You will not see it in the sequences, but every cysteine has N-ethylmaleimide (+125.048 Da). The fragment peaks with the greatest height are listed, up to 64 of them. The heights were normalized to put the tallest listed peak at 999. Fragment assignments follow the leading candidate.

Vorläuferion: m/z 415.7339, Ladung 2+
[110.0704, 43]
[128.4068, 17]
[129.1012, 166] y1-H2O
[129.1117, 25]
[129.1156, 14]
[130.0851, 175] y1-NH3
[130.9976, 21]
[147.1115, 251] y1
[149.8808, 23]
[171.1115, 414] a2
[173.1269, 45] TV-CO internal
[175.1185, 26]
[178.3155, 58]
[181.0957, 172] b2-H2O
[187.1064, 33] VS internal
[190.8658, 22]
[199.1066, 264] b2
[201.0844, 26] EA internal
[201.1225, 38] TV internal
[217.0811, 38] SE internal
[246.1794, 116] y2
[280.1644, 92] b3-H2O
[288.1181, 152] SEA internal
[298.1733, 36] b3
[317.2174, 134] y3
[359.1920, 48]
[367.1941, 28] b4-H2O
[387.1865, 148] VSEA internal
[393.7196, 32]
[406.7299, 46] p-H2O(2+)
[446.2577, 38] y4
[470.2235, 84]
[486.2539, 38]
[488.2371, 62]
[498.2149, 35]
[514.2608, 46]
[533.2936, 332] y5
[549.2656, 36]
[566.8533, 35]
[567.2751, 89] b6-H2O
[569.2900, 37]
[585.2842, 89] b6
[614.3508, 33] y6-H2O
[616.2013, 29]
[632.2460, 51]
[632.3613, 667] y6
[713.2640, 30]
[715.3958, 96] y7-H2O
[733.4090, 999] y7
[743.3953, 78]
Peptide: PTVSEAVK (firm)
PTMs: none | Elemental formula: C36H63N9O13 | Calculated mass: 829.4545 Da | Mass error: -1.5 ppm | Share of listed intensity explained: 84% | Cleavages seen: 7 of 7 | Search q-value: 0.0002 | Precursor neutral mass: 829.453 Da | Cleavage: one end was not made by the enzyme

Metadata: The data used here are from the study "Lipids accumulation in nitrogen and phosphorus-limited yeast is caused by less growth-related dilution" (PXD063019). The study covers Yarrowia lipolytica and Rhodotorula toruloides. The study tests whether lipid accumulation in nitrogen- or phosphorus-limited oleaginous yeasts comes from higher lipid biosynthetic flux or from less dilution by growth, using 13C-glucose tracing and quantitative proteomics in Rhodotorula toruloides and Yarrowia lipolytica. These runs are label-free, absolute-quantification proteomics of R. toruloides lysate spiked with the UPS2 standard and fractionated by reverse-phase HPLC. Digest: trypsin. For these spectra the fragmentation method was HCD.